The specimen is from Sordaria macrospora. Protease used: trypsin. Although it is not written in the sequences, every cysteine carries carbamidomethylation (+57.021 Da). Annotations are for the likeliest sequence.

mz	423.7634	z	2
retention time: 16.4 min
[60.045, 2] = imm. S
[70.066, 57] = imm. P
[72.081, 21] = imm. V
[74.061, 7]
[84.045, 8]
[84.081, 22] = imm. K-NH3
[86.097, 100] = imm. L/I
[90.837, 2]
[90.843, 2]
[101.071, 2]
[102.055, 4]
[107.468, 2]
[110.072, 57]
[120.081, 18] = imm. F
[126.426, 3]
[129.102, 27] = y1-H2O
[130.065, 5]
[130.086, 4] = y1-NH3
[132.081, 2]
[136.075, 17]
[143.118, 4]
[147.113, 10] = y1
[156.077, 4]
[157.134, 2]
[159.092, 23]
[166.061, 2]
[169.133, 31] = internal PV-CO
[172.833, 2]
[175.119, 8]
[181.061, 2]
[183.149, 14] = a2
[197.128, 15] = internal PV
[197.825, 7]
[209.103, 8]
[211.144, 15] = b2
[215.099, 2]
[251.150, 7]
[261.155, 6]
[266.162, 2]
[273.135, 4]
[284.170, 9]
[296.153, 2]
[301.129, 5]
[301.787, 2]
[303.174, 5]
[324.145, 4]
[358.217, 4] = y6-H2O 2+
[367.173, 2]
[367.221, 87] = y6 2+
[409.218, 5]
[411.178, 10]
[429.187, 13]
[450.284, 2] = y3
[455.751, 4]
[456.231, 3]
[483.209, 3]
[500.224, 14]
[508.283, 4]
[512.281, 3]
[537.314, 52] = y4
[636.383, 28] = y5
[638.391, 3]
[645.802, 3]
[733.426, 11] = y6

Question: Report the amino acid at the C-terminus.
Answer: The residue is lysine (K).

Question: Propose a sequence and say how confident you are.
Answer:
  LPVSFRK	confident

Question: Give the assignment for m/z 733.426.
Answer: The m/z 733.426 peak is y6, meaning the last 6 residues (PVSFRK), charge 1+.

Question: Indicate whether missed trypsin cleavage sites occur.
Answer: Yes, 1: after R6.